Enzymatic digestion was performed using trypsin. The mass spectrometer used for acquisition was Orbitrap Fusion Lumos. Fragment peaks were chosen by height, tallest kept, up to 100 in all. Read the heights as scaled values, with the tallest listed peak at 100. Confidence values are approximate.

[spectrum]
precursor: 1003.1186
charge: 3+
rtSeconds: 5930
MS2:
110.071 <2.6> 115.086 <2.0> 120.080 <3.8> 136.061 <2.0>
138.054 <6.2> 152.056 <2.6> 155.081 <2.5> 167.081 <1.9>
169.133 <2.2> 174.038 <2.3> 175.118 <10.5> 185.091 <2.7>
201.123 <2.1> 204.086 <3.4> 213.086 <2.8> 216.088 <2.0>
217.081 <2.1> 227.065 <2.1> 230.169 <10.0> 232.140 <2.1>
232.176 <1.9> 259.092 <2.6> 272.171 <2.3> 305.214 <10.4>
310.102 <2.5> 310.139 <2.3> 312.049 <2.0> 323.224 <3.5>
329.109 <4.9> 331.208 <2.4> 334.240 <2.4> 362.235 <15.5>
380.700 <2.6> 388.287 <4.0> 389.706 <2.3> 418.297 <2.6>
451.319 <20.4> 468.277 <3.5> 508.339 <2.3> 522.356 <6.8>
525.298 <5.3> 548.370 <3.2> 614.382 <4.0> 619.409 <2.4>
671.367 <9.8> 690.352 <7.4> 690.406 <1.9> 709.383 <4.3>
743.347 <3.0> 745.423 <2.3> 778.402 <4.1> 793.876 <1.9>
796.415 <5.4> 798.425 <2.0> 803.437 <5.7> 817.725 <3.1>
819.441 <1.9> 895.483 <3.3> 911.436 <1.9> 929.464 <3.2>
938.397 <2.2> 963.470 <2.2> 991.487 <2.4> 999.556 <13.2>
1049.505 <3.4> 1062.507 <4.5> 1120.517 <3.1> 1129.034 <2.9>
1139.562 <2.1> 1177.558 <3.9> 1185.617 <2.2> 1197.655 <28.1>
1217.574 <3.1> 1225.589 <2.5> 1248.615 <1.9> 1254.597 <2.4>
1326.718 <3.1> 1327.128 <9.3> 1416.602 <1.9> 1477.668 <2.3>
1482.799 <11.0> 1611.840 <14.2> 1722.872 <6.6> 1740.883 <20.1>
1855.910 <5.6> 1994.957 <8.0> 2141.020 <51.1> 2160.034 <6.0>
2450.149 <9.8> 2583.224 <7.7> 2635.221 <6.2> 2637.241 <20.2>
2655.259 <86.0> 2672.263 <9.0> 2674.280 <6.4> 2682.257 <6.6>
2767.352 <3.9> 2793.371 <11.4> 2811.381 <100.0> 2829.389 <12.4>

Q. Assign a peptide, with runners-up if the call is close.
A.
* (tmtpro)-GPPDFS(ph)S(ph)DEEREPTPVLGSGASVGR (99%)

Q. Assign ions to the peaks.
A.
ion	m/z
y1 +R	175.118
y2 +G	232.140
y3 +V	331.208
y8	690.352
y9 +L	803.437
y11 +PV	999.556
y13 +PT	1197.655
y15 +RE	1482.799
y16 +E	1611.840
y17 +E	1740.883
y18 +D	1855.910
b1 +(tmtpro)-G	362.235
b4 +PPD	671.367
y17-H2O	1722.872
a1	334.240
internal PPD	310.139
immonium F	120.080
tag ion	305.214

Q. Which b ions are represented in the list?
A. b1 and b4.

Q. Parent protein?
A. Lamina-associated polypeptide 2, isoforms alpha/zeta (Tmpo, Q61033), residues 61 to 85.

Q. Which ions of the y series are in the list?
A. y1, y2, y3, y8, y9, y11, y13, y15, y16, y17 and y18.